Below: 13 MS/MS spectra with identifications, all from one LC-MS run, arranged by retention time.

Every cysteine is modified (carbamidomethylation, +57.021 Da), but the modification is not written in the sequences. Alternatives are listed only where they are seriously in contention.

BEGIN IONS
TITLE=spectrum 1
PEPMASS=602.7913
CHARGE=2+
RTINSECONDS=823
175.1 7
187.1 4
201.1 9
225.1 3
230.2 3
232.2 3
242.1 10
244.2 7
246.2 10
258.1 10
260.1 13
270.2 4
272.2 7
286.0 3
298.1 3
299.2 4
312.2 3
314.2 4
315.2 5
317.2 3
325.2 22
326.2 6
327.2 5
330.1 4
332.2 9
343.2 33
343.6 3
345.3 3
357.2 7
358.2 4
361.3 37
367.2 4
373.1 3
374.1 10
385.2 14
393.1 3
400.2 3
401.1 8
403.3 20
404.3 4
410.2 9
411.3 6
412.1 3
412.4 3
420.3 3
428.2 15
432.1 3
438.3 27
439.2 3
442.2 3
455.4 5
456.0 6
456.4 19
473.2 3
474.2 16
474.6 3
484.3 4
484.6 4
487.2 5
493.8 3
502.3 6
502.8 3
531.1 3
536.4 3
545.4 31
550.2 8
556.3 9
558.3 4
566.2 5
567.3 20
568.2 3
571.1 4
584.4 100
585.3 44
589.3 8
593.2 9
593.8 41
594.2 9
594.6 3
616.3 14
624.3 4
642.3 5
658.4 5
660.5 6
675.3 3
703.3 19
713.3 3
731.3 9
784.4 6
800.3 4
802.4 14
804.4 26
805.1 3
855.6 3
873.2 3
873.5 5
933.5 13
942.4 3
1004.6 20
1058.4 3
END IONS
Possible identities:
- AEAETSAAAANAK | 99%
Calculated mass: 1203.5731 Da | Cleavages seen: 11 of 12 | Precursor neutral mass: 1203.568 Da | Residues the ladder does not order: N11-A12
Annotation:
593.8 → p-18(2+)
343.2 → y8-18(2+)
545.4 → y6
804.4 → y9
403.3 → y4
567.3 → y12(2+)
1004.6 → y11
456.4 → y5-18
703.3 → y8 or a8
474.2 → y5 or a5
385.2 → y4-18
616.3 → y7
802.4 → b9
933.5 → y10
332.2 → y3
731.3 → b8
201.1 → b2
401.1 → b4
589.3 → b6
272.2 → b3
244.2 → a3
660.5 → b7
784.4 → b9-18
502.3 → b5
642.3 → b7-18
873.5 → b10
315.2 → y3-17
404.3 → y4+i
484.3 → b5-18
314.2 → y3-18
1058.4 → b12
713.3 → b8-18

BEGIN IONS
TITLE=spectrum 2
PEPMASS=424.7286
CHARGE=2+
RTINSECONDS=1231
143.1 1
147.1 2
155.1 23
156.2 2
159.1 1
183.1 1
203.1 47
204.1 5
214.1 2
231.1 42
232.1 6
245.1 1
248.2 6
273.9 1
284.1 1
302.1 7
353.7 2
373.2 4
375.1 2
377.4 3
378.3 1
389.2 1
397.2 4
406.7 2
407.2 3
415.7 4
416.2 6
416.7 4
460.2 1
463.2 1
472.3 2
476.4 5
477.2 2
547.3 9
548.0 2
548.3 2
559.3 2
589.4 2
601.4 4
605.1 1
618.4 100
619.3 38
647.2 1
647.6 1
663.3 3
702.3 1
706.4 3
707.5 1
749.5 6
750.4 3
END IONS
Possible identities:
- VMAAVETK | 99%
Calculated mass: 847.4473 Da | Cleavages seen: 6 of 7 | Precursor neutral mass: 847.443 Da | Residues the ladder does not order: T7-K8
Annotation:
618.4 → y6
203.1 → a2
231.1 → b2
619.3 → y6+i
547.3 → y5
302.1 → b3
248.2 → y2
749.5 → y7
476.4 → y4
373.2 → b4
415.7 → p-18(2+)
750.4 → y7+i
472.3 → b5
477.2 → y4+i

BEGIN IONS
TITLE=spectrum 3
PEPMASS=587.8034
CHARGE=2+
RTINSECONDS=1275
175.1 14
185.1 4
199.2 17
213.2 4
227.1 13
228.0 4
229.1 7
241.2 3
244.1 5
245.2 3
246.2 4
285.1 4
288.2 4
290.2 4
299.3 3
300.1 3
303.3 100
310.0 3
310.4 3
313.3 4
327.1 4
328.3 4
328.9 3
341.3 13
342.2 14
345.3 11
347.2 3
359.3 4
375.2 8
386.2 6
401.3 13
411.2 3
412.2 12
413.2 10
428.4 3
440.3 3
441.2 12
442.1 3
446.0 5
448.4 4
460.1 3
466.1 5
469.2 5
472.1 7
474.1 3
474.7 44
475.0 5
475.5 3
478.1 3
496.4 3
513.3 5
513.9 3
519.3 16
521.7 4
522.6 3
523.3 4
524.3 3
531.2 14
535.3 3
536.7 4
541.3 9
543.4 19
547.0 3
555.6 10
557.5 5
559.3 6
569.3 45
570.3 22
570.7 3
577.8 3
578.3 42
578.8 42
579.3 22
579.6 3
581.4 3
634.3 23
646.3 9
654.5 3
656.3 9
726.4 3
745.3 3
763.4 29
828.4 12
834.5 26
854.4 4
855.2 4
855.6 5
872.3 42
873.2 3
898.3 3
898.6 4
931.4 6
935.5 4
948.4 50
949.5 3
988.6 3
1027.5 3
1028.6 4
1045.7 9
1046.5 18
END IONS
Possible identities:
- LLNAEDTDKR | 99%
Calculated mass: 1173.5990 Da | Cleavages seen: 7 of 9 | Precursor neutral mass: 1173.592 Da | Residues the ladder does not order: T7-D8
Annotation:
303.3 → y2
948.4 → y8
474.7 → y8(2+)
872.3 → b8
578.8 → p-18(2+)
763.4 → y6
834.5 → y7
634.3 → y5
199.2 → a2
519.3 → y4
175.1 → y1
341.3 → b3
401.3 → y3-17
227.1 → b2
412.2 → b4
541.3 → b5
656.3 → b6
931.4 → y8-17
523.3 → b5-18
313.3 → a3
854.4 → b8-18
949.5 → y8+i
873.2 → b8+i

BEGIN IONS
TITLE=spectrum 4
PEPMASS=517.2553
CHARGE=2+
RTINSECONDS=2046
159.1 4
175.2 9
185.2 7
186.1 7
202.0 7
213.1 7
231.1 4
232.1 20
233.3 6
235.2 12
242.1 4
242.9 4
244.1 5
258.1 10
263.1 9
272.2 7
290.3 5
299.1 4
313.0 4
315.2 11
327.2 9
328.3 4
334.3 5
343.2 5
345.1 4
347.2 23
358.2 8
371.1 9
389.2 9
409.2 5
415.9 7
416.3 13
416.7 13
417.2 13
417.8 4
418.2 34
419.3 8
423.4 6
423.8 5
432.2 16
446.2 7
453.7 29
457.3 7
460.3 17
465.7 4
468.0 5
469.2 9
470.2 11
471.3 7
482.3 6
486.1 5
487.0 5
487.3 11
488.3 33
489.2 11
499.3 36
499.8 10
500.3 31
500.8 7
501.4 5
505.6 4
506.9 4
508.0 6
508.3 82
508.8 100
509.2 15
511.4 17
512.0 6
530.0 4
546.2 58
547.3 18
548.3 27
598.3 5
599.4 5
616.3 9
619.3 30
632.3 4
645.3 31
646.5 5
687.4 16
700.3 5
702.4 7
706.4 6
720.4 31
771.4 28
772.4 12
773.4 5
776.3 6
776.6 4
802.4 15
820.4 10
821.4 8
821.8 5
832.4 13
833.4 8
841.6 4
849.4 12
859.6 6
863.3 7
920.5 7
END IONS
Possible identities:
- LGSMVQADGR | 99%
Calculated mass: 1032.5022 Da | Cleavages seen: 9 of 9 | Precursor neutral mass: 1032.496 Da | Residues the ladder does not order: none
Annotation:
508.3 → p-18(2+)
546.2 → y5
418.2 → y4
488.3 → b5
645.3 → y6
347.2 → y3
232.1 → y2
547.3 → y5+i
687.4 → b7
432.2 → y8(2+)
802.4 → b8
489.2 → b5+i
470.2 → b5-18
258.1 → b3
389.2 → b4
616.3 → b6
175.2 → y1
371.1 → b4-18
419.3 → y4+i
920.5 → y9
863.3 → y8
776.3 → y7
598.3 → b6-18
646.5 → y6+i

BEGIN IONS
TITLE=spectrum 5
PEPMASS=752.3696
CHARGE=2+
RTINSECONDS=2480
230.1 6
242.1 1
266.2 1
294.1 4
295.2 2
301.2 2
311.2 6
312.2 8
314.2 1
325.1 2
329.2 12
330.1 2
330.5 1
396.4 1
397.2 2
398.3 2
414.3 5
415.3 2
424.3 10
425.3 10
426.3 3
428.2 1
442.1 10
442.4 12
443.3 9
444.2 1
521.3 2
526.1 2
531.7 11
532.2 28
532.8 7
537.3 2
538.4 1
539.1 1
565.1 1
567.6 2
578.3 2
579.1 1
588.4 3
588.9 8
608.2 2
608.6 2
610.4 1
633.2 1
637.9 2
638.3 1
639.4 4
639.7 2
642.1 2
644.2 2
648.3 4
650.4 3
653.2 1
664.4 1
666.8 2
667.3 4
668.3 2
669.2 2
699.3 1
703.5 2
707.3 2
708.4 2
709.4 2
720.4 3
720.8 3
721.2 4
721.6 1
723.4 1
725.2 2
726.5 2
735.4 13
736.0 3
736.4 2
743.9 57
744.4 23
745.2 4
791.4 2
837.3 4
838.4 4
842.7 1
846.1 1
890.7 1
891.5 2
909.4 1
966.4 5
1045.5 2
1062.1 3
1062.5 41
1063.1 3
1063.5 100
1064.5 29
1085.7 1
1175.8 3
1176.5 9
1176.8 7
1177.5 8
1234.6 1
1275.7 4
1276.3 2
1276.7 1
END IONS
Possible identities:
- QTVLPGANDASTSSR | 99%
Calculated mass: 1502.7325 Da | Cleavages seen: 5 of 14 | Precursor neutral mass: 1502.725 Da | Residues the ladder does not order: Q1-T2, P5-A7, N8-A10, S11-R15
Annotation:
1062.5 → y11
532.2 → y11(2+)
329.2 → b3
442.4 → b4
425.3 → b4-17
424.3 → b4-18
312.2 → b3-17
230.1 → b2
311.2 → b3-18
414.3 → a4
667.3 → b7
837.3 → y8
639.4 → a7
426.3 → b4-17+i
588.4 → y12(2+)
650.4 → b7-17
301.2 → a3
537.3 → y5
668.3 → b7+i
891.5 → y9-17

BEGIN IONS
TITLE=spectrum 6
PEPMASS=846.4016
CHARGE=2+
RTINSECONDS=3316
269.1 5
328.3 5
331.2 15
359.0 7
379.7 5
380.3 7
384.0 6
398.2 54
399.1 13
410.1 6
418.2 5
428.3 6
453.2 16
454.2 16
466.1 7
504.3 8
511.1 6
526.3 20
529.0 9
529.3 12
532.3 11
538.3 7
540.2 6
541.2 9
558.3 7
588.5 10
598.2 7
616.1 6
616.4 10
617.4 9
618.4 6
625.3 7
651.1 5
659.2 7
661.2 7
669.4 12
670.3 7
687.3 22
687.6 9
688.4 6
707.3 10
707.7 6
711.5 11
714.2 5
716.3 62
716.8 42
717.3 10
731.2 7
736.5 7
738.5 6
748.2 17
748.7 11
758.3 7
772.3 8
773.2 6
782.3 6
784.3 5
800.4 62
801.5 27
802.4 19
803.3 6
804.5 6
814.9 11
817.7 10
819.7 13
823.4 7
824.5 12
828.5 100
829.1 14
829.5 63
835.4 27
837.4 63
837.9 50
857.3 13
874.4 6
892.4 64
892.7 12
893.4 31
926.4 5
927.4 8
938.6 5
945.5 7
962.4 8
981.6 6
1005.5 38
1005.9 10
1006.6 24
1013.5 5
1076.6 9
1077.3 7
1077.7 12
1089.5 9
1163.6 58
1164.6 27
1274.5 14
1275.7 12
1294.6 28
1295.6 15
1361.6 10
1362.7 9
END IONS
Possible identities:
- FIHMSALGSSENSPSK | 99%
Calculated mass: 1690.7985 Da | Cleavages seen: 12 of 15 | Precursor neutral mass: 1690.789 Da | Residues the ladder does not order: F1-I2, P14-K16
Annotation:
892.4 → y9
837.4 → p-18(2+)
800.4 → b7
716.3 → y14(2+)
1163.6 → y12
398.2 → b3
1005.5 → y10
1294.6 → y13
801.5 → b7+i
835.4 → y8
1164.6 → y12+i
687.3 → b6
748.2 → y7
1295.6 → y13+i
331.2 → y3
1274.5 → b12
857.3 → b8
399.1 → b3+i
669.4 → b6-18
529.3 → b4
1275.7 → b12+i
532.3 → y5
1361.6 → b13
616.4 → b5
1076.6 → y11
1362.7 → b13+i
661.2 → y6
380.3 → b3-18
731.2 → y7-17
874.4 → y9-18
1013.5 → b10-18
926.4 → b9-18
418.2 → y4

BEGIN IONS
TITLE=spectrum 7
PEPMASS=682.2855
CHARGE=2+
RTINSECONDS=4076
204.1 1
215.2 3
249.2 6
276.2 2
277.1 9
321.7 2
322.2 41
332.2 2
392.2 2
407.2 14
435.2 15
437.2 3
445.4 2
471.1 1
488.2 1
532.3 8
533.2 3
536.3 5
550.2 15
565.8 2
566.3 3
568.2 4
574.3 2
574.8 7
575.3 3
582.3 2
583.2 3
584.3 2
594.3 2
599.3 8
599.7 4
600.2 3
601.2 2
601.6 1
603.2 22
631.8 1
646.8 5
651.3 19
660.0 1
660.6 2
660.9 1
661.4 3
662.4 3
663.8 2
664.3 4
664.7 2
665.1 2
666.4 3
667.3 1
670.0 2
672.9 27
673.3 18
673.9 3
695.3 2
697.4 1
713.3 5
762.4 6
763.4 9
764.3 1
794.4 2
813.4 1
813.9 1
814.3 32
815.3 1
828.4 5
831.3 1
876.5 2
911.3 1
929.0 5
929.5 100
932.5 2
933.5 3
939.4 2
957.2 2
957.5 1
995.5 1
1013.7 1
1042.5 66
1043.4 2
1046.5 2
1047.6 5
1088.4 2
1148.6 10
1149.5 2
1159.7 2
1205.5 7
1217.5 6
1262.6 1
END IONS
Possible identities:
- TGYIDYDEMEK | 99%
Calculated mass: 1362.5649 Da | Cleavages seen: 8 of 10 | Precursor neutral mass: 1362.556 Da | Residues the ladder does not order: T1-G2, M9-E10
Annotation:
929.5 → y7
1042.5 → y8
322.2 → b3
814.3 → y6
603.2 → y9(2+)
651.3 → y5
673.3 → p-18(2+)
435.2 → b4
550.2 → b5
407.2 → y3
532.3 → b5-18
1205.5 → y9
1217.5 → b10
828.4 → b7
536.3 → y4
713.3 → b6
533.2 → b5-18+i
1043.4 → y8+i
815.3 → y6+i

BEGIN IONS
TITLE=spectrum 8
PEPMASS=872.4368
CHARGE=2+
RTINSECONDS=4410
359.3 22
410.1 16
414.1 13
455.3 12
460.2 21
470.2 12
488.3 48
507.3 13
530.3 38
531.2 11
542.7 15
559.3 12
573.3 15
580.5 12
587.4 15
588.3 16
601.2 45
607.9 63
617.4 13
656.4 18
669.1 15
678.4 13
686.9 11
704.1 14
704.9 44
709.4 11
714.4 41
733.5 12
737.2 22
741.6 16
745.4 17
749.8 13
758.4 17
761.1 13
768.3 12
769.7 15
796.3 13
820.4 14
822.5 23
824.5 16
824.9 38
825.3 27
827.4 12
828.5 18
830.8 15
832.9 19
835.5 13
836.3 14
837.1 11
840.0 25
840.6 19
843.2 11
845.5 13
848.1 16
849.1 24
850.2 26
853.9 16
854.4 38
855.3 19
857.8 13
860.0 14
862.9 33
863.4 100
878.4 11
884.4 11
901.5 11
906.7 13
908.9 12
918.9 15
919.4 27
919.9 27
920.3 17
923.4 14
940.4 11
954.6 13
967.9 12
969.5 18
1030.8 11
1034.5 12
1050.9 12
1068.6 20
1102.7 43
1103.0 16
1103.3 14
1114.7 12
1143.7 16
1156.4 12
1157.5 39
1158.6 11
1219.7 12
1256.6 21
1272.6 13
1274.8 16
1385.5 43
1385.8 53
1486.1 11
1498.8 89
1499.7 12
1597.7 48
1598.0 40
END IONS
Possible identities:
- [Gln->pyro-Glu]-QTTTDAIERQEELVK | 99%
Calculated mass: 1742.8687 Da | Cleavages seen: 10 of 14 | Precursor neutral mass: 1742.859 Da | Residues the ladder does not order: Q1-D5
Annotation:
863.4 → p-18(2+)
1498.8 → b13
607.9 → y10(2+)
1385.8 → b12
488.3 → y4
1597.7 → b14
601.2 → b6
714.4 → b7
530.3 → b5
825.3 → b8-18
359.3 → y3
1256.6 → b11
745.4 → y6
1143.7 → y9
573.3 → a6
617.4 → y5
1499.7 → b13+i
843.2 → b8
901.5 → y7
531.2 → b5+i

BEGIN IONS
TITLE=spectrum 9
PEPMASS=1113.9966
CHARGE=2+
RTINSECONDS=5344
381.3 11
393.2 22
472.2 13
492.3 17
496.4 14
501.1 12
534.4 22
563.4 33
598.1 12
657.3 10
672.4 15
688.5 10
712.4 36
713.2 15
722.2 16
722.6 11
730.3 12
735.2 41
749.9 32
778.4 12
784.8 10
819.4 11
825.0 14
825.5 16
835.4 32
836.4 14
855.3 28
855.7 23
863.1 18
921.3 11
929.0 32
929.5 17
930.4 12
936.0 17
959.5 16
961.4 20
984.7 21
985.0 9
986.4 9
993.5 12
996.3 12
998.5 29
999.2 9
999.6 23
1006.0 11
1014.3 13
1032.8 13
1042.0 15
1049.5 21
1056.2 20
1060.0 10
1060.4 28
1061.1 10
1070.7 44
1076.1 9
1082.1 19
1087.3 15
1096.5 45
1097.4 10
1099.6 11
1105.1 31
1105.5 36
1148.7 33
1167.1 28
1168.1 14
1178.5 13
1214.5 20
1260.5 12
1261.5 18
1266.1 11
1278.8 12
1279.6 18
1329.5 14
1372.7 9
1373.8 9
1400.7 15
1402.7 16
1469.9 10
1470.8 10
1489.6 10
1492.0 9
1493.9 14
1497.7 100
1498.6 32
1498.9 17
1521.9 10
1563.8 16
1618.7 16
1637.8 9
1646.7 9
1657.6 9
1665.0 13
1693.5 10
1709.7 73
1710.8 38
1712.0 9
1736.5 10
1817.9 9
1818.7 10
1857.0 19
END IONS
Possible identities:
- QLEFPDPADTDYNSAAVM[Oxidation]AR | 99%
Calculated mass: 2225.9899 Da | Cleavages seen: 12 of 19 | Precursor neutral mass: 2225.979 Da | Residues the ladder does not order: Q1-L2, P5-D6, T10-D11, N13-A15, M18-R20
Annotation:
1497.7 → y14
1709.7 → y16
1096.5 → b10-18 or y10-17
1710.8 → y16+i
1105.5 → p-18(2+)
712.4 → b6-18
563.4 → y5
929.0 → y17(2+)
835.4 → y8
1498.6 → y14+i
998.5 → y9
393.2 → y3
1214.5 → y11
1857.0 → y17
492.3 → y4
713.2 → b6-18+i
1400.7 → y13
836.4 → y8+i
1329.5 → y12
501.1 → b4-17
996.3 → b9-17
993.5 → y18(2+)
730.3 → b6
1489.6 → b13-17
1646.7 → b15-18

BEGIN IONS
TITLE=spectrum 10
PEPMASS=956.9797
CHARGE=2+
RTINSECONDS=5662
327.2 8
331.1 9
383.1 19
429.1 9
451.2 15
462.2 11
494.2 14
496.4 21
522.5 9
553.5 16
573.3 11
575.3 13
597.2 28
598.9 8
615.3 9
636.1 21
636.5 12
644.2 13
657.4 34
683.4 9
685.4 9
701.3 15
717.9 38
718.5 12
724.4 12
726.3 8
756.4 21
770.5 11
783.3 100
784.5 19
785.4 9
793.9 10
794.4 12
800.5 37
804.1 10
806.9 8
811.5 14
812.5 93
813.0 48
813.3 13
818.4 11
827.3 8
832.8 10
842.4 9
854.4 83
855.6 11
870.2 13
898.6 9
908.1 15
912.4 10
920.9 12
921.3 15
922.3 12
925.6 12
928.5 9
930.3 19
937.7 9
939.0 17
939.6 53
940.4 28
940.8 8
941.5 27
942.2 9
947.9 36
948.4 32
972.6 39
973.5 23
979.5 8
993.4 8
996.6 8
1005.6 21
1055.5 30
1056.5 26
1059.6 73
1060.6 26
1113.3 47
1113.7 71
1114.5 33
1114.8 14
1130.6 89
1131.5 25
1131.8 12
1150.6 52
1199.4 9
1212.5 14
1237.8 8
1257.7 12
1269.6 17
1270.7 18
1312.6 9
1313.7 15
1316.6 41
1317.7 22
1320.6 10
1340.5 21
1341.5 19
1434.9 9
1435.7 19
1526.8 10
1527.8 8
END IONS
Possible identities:
- SSDPPLWASPNTELALSK | 90%
Calculated mass: 1911.9578 Da | Cleavages seen: 6 of 17 | Precursor neutral mass: 1911.945 Da | Residues the ladder does not order: S1-D3, P5-L6, P10-K18
Annotation:
783.3 → b7
812.5 → y15(2+)
1130.6 → y11
854.4 → b8
1059.6 → y10
1316.6 → y12
972.6 → y9
947.9 → p-18(2+)
597.2 → b6
1060.6 → y10+i
1131.5 → y11+i
973.5 → y9+i
1317.7 → y12+i
784.5 → b7+i
855.6 → b8+i
1526.8 → y14
1527.8 → y14+i

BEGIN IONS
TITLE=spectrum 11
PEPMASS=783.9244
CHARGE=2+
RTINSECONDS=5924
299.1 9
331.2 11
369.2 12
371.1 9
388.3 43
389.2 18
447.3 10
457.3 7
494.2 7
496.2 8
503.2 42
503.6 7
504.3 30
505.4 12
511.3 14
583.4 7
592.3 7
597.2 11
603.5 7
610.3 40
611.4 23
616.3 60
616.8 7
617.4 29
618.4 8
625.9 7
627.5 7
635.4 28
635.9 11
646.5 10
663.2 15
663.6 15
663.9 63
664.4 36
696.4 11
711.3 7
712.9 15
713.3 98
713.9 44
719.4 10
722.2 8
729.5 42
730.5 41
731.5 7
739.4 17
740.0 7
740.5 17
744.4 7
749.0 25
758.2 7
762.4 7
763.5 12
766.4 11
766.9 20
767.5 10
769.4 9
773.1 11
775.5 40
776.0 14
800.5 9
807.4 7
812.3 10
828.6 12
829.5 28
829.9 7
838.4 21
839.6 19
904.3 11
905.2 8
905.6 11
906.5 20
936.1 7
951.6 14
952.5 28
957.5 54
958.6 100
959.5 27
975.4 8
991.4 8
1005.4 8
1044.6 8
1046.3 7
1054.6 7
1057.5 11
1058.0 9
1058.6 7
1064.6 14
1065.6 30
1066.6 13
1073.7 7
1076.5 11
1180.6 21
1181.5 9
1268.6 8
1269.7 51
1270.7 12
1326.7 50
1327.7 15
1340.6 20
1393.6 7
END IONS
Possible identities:
- AAVGPDVEVILDGGVR | 99%
Calculated mass: 1565.8413 Da | Cleavages seen: 11 of 15 | Precursor neutral mass: 1565.834 Da | Residues the ladder does not order: P5-D6, G14-R16
Annotation:
713.3 → y14(2+)
616.3 → y6
957.5 → y9
388.3 → y4
503.2 → y5
729.5 → y7
610.3 → b7
838.4 → b9
739.4 → b8
663.6 → y13(2+)
1064.6 → b11
511.3 → b6
951.6 → b10
828.6 → y8
331.2 → y3
299.1 → b4
1268.6 → y12
625.9 → y12-18(2+)
592.3 → b7-18
494.2 → b6-17

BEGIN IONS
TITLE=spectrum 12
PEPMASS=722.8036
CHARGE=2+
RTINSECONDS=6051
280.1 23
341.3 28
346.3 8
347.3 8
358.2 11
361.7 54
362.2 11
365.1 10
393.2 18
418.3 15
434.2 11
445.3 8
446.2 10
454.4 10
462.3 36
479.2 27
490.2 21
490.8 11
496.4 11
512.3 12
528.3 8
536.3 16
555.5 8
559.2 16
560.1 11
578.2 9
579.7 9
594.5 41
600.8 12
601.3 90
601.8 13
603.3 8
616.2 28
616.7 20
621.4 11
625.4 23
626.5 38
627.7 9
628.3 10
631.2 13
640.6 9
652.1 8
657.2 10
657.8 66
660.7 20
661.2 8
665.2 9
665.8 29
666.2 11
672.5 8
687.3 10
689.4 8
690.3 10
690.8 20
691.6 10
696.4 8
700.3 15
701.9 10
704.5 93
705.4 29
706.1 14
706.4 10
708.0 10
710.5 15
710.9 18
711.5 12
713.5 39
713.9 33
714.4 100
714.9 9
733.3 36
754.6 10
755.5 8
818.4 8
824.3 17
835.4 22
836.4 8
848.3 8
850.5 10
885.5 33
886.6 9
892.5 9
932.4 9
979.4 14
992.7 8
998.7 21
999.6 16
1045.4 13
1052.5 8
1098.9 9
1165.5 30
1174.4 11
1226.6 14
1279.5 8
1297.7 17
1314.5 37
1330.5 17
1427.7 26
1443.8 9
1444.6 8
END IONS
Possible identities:
- DGNICYTDLLNM[Oxidation] | 99%
Calculated mass: 1443.6010 Da | Cleavages seen: 6 of 11 | Precursor neutral mass: 1443.593 Da | Residues the ladder does not order: D1-I4, Y6-T7, D8-L9
Annotation:
713.5 → p-18(2+)
885.5 → y7
1165.5 → b10
280.1 → y2
393.2 → y3
824.3 → b7
1045.4 → y8
621.4 → y5
886.6 → y7+i
1279.5 → b11
603.3 → y5-18
1052.5 → b9

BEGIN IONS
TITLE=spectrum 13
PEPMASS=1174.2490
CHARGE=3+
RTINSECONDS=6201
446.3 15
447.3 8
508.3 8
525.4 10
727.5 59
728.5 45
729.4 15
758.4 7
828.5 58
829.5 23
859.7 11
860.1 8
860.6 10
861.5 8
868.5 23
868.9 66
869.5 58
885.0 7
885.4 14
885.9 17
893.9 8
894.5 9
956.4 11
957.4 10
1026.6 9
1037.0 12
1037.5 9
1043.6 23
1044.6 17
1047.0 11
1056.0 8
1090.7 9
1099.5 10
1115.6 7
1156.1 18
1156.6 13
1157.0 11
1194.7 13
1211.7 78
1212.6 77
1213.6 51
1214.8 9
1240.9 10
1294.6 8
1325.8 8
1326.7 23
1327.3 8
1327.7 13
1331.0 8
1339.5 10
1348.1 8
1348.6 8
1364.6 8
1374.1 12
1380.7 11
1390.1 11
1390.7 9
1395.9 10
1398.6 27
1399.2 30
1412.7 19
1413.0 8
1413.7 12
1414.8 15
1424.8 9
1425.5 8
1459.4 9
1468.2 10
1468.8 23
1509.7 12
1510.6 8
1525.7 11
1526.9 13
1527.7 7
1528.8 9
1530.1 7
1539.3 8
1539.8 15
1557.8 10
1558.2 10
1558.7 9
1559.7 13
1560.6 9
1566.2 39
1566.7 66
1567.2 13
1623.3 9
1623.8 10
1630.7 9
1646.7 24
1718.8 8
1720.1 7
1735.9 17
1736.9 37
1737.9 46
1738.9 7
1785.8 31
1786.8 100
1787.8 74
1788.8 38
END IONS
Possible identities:
- NYNPVSTSAGMGHLEAGVPILSNPASQTPALDVGR | 90%
Calculated mass: 3519.7416 Da | Cleavages seen: 9 of 34 | Precursor neutral mass: 3519.725 Da | Residues the ladder does not order: N1-A9, G10-V18, P19-S22, P24-A25, P29-L31, D32-R35
Annotation:
1211.7 → y12
868.9 → y17(2+)
727.5 → y7
828.5 → y8
1785.8 → b18
1043.6 → y10
829.5 → y8+i
1412.7 → y14 or b14-17
1044.6 → y10+i
1735.9 → y17
446.3 → y4
956.4 → y9
859.7 → y17-18(2+)
1026.6 → y10-17
1325.8 → y13
893.9 → b18(2+)
1718.8 → y17-17
1294.6 → y26(2+)
758.4 → b7-18

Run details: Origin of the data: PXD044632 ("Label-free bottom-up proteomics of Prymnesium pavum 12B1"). Taxonomy: Prymnesium parvum. The sample: strain: 12B1; material: lyophilized cell pellet; extract: tryptic peptides (urea/SDS lysate). Digested with trypsin. These are CID spectra acquired on Orbitrap Fusion. Fragment m/z values are accurate only to about 0.5.